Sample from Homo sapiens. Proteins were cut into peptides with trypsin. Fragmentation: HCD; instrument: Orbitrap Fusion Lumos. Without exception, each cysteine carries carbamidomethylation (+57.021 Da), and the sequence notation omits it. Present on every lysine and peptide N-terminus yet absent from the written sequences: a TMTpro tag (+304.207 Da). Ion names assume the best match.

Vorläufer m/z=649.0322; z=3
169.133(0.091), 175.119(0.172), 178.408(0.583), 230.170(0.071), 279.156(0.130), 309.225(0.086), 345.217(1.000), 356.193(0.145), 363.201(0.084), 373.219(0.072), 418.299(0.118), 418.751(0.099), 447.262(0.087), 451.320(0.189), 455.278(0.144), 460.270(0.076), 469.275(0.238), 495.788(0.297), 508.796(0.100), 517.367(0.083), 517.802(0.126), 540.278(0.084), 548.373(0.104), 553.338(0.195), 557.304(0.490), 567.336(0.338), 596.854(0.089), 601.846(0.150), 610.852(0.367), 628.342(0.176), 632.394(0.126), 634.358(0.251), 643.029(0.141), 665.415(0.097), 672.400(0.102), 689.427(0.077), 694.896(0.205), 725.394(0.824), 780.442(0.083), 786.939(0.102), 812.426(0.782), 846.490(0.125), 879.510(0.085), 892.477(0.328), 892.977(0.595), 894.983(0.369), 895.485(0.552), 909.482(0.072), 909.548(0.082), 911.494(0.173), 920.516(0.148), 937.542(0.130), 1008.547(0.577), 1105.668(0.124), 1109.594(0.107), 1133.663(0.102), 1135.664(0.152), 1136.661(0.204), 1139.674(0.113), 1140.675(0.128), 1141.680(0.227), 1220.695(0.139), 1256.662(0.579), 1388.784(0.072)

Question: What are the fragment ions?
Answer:
175.119 → y1
373.219 → y3
557.304 → y5
279.156 → y5^2+
628.342 → y6
725.394 → y7
363.201 → y7^2+
812.426 → y8
911.494 → y9
1008.547 → y10
1109.594 → y11
1256.662 → y12
689.427 → b3
345.217 → b3^2+
418.751 → b4^2+
937.542 → b5
469.275 → b5^2+
517.802 → b6^2+
1133.663 → b7
567.336 → b7^2+
1220.695 → b8
610.852 → b8^2+
1388.784 → b10
694.896 → b10^2+
786.939 → b12^2+
356.193 → y3-17
540.278 → y5-17
672.400 → b3-17
920.516 → b5-17
460.270 → b5-18^2+
508.796 → b6-18^2+
601.846 → b8-18^2+
909.548 → a5
1105.668 → a7
643.029 → precursor-18^3+

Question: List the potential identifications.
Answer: RIDFTPVSPAPSPTR
How sure: confident